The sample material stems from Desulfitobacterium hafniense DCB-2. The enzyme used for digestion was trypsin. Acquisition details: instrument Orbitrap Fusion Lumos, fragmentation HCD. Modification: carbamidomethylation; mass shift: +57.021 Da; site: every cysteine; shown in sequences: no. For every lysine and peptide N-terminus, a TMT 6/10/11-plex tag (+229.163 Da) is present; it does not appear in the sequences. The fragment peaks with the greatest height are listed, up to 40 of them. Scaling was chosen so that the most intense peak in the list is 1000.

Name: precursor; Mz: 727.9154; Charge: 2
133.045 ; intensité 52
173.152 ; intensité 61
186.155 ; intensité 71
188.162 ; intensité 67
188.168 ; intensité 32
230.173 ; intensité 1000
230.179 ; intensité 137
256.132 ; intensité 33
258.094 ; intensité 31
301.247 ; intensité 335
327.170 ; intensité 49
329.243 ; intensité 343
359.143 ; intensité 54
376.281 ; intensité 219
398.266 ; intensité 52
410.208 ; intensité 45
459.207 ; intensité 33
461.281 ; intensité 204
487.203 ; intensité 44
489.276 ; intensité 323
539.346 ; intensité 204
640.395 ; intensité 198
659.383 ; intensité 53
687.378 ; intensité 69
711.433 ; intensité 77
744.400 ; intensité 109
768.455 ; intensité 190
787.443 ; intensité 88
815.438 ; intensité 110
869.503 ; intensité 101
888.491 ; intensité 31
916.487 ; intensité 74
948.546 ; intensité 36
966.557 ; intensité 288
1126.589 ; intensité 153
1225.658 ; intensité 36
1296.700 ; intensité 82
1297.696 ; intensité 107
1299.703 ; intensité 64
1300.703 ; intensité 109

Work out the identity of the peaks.
133.045 immonium C(cam), 230.173 intact tag, 256.132 PTG internal, 258.094 CP internal, 301.247 a1+, 327.170 PTGA internal, 329.243 b1+, 359.143 CPT internal, 376.281 y1+, 461.281 a2+, 489.276 b2+, 539.346 y2+, 640.395 y3+, 659.383 a4+, 687.378 b4+, 711.433 y4+, 744.400 b5+, 768.455 y5+, 787.443 a6+, 815.438 b6+, 869.503 y6+, 888.491 a7+, 916.487 b7+, 948.546 y7-H2O+, 966.557 y7+, 1126.589 y8+

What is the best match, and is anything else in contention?
#1 VCPTGATYK (almost certain)

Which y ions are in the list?
y1, y2, y3, y4, y5, y6, y7 and y8.

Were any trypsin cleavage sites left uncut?
No missed sites.

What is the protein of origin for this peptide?
4Fe-4S ferredoxin iron-sulfur binding domain protein (Dhaf_1510, B8FP37), residues 69 to 77.